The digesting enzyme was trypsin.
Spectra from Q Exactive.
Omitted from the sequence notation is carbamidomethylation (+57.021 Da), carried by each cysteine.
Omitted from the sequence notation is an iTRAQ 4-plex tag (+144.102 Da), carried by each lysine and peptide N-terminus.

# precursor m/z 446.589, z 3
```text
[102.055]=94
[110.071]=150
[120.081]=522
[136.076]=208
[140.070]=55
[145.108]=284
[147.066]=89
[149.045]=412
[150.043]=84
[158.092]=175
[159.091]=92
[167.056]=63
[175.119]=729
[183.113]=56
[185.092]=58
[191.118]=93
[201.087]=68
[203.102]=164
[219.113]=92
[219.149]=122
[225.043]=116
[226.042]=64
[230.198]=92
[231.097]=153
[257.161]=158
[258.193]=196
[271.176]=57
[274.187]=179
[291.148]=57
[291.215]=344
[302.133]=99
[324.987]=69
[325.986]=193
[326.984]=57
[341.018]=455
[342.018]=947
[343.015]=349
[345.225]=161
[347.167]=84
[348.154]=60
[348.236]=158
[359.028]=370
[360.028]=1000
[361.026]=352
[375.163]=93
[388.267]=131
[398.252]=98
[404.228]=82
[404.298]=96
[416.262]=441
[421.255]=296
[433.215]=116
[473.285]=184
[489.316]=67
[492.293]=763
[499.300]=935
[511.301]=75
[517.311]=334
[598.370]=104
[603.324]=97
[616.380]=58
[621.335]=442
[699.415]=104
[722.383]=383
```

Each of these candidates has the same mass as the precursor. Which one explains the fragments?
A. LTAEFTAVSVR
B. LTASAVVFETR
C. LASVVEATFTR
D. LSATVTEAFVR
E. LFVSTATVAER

D (LSATVTEAFVR). Per candidate, the matched b and y ions number 3 for A, 3 for B, 3 for C, 11 for D and 2 for E.

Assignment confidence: confident
Peak labels:
102.055,immonium E
120.081,immonium F
145.108,whole tag
158.092,y1-NH3
175.119,y1
191.118,int(AF-CO)
201.087,int(EA)
203.102,int(TE-CO)
219.113,int(AF)
230.198,a1
231.097,int(TE)
257.161,y2-NH3
258.193,b1
274.187,y2
302.133,int(TEA)
345.225,b2
348.154,int(EAF)
388.267,a3
398.252,b3-H2O
404.228,y3-NH3
416.262,b3
421.255,y3
489.316,a4
492.293,y4
499.300,b4-H2O
517.311,b4
598.370,b5-H2O
603.324,y5-H2O
616.380,b5
621.335,y5
699.415,b6-H2O
722.383,y6